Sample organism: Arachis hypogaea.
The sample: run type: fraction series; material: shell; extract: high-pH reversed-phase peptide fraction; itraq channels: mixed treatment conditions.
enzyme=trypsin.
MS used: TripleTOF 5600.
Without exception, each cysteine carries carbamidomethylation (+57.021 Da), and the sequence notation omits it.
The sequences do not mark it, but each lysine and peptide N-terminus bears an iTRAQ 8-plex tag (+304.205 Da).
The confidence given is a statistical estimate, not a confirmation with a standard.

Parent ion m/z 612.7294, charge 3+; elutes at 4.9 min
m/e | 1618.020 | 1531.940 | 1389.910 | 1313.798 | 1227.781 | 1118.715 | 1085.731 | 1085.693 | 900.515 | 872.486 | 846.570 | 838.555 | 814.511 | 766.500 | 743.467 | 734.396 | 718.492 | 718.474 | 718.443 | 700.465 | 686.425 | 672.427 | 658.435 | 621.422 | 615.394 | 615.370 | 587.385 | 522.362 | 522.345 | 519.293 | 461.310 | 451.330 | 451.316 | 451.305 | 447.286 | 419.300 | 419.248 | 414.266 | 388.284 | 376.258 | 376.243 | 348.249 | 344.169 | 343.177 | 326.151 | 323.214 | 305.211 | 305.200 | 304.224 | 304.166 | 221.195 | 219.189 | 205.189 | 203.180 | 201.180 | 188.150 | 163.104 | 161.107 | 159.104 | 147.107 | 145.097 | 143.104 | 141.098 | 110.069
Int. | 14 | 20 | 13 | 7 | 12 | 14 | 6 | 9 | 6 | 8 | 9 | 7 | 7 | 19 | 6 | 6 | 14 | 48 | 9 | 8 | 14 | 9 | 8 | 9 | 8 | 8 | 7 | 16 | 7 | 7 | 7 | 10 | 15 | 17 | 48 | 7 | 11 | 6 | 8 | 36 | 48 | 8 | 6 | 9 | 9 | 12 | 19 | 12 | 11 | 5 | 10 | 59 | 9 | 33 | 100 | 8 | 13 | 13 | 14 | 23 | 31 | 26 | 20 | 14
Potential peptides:
1. AAPAAKPVAK, probability 99%
Mods: only the fixed ones; Chemical formula: C63[13C]21H146N21[15N]3O20; Precursor mass error: -5.3 ppm; Bond coverage: 8 of 9; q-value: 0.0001; Species: Arachis hypogaea
Labelled peaks: 451.316 [y_1+]; 522.362 [y_2+]; 621.422 [y_3+]; 718.474 [y_4+]; 1389.910 [y_8+]; 376.243 [b_1+]; 447.286 [b_2+]; 615.370 [b_4+]; 686.425 [b_5+]; 1118.715 [b_6+]; 700.465 [y_4-H2O+]; 348.249 [a_1+]; 419.300 [a_2+]; 587.385 [a_4+]; 305.211 [intact tag]